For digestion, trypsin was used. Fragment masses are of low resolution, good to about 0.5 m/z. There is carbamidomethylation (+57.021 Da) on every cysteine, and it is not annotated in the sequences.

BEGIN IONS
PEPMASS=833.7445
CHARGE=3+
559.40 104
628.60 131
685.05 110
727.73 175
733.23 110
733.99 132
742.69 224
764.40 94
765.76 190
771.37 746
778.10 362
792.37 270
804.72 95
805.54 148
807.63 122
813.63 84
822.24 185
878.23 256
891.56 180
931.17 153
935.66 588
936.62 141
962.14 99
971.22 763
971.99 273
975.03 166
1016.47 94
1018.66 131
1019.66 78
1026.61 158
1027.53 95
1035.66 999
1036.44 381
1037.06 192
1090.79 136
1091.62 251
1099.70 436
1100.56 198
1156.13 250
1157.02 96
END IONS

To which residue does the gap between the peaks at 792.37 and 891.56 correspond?
Measured gap 99.19 versus residue mass 99.07: a match to valine (V).

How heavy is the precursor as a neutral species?
Neutral mass: 2498.212 Da; formula: (m/z − 1.00728) × 3.

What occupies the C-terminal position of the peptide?
Lysine (K).

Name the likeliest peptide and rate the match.
GMLQEADSLADLHNLVADNLMTK, probability 0.99

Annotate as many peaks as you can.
{"y7": 792.37, "y8": 891.56, "y11^2+": 628.60, "y12^2+": 685.05, "y13^2+": 742.69, "y14^2+": 778.10, "y16^2+": 878.23, "y17^2+": 935.66, "y18^2+": 971.22, "y19^2+": 1035.66, "y20^2+": 1099.70, "y21^2+": 1156.13, "y21^3+": 771.37, "b5": 559.40, "b10": 1016.47}

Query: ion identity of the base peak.
That's y19^2+ at m/z 1035.66, in other words the last 19 residues (EADSLADLHNLVADNLMTK), charge 2+.